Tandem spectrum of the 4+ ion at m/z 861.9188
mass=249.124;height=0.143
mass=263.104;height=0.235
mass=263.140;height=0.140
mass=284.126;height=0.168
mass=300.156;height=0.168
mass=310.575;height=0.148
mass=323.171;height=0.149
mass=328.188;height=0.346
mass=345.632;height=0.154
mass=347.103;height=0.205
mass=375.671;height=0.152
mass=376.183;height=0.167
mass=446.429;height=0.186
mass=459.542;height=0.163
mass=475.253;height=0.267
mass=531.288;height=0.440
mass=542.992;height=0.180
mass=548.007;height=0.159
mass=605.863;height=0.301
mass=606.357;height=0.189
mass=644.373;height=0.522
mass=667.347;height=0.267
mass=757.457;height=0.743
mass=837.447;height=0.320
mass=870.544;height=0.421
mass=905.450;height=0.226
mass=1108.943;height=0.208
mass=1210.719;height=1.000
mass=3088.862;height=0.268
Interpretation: DVLFLDDC(cam)VGSEVEAAC(cam)ADPAPGSVILLENLR (0.60)
Neutral mass: 3443.646 Da
What each peak is:
284.126: internal-ADP
300.156: internal-VEA
323.171: internal-PAPG
328.188: b3
347.103: internal-C(cam)AD
475.253: b4
531.288: y4
605.863: y11^2+
644.373: y5
757.457: y6
870.544: y7
1210.719: y11

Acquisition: The runs appear to be proteomic (1 µg total) injections of what may be sand samples, possibly extracted with acetic acid. They fall into two groups (e1 and e2) with three runs each. Apparently 1 µg total protein injected on a Q Exactive with a 12 cm column at room temperature; acetic acid may have been used in extraction. The proteins had been digested by trypsin. Fragmentation: HCD.